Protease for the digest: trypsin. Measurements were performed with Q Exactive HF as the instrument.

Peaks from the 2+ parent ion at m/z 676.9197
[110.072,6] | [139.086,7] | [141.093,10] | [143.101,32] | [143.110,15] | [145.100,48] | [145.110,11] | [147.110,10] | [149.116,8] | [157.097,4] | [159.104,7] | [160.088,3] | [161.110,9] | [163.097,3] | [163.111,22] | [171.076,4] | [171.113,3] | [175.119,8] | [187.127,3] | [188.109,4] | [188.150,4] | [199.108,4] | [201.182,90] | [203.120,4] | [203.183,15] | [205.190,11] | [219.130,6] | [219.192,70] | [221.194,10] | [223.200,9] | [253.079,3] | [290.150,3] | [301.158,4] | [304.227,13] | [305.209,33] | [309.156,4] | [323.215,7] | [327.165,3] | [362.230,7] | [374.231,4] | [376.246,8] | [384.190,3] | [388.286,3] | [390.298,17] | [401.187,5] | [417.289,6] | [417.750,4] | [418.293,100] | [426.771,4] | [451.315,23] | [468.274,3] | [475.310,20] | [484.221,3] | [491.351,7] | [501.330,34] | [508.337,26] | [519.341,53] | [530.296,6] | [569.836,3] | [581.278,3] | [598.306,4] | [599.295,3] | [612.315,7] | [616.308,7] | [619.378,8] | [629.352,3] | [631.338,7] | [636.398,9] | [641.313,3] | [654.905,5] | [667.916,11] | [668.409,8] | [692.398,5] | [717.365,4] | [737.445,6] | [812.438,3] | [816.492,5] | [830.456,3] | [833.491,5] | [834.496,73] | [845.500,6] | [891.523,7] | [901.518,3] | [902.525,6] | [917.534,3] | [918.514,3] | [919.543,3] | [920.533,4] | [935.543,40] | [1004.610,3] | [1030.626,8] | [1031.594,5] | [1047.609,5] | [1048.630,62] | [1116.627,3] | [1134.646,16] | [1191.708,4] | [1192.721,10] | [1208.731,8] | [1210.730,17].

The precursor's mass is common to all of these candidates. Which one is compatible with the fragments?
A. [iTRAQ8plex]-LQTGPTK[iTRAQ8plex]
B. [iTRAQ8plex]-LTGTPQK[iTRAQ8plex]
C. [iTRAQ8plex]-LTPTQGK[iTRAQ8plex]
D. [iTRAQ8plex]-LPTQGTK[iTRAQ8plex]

C, peptide [iTRAQ8plex]-LTPTQGK[iTRAQ8plex].

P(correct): 0.99
Labelled peaks:
y(1) +K[iTRAQ8plex] 451.315
y(2) +G 508.337
y(3) +Q 636.398
y(4) +T 737.445
y(5) +P 834.496
y(5)++ 417.750
y(6) +T 935.543
y(6)++ 468.274
b(1) +[iTRAQ8plex]-L 418.293
b(2) +T 519.341
b(5) +PTQ 845.500
b(6) +G 902.525
y(3)-NH3 619.378
y(5)-H2O 816.492
y(6)-H2O 917.534
y(6)-NH3 918.514
b(2)-H2O 501.330
a(1) 390.298
a(2) 491.351
parent-H2O++ 667.916
parent-NH3++ 668.409
int(PTQ-H2O) 309.156
int(PTQ) 327.165